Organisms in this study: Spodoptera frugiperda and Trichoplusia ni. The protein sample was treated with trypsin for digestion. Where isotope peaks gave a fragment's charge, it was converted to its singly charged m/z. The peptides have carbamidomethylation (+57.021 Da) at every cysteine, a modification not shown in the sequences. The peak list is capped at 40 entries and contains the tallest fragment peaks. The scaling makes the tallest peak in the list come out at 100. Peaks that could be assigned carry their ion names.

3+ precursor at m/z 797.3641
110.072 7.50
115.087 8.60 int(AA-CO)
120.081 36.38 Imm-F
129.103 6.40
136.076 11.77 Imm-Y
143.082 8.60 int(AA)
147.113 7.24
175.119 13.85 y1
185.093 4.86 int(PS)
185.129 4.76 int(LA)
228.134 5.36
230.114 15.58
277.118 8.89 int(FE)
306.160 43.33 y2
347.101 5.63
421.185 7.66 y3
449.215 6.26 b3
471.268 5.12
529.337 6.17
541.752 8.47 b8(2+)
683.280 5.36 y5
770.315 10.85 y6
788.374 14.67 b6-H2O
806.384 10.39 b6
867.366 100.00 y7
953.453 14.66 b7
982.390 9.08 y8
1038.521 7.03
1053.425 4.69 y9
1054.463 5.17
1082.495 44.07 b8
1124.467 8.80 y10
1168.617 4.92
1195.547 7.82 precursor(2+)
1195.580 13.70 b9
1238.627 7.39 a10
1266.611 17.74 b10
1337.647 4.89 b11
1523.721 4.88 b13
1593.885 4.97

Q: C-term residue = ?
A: Arginine, symbol R.

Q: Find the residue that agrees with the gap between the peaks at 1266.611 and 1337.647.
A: The step is 71.036; alanine (A) has residue mass 71.037 and matches it.

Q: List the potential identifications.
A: {"EYRPPYFELAAADPSFDDMR": 0.99}

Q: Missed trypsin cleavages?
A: None.

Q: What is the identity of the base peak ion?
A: The peak at m/z 867.366 is assigned to y7, which represents the last 7 residues (PSFDDMR), charge 1+.

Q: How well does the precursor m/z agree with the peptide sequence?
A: Referenced to the computed m/z of 797.3634, the error is +0.8 ppm.

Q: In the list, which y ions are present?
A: y1, y2, y3, y5, y6, y7, y8, y9 and y10.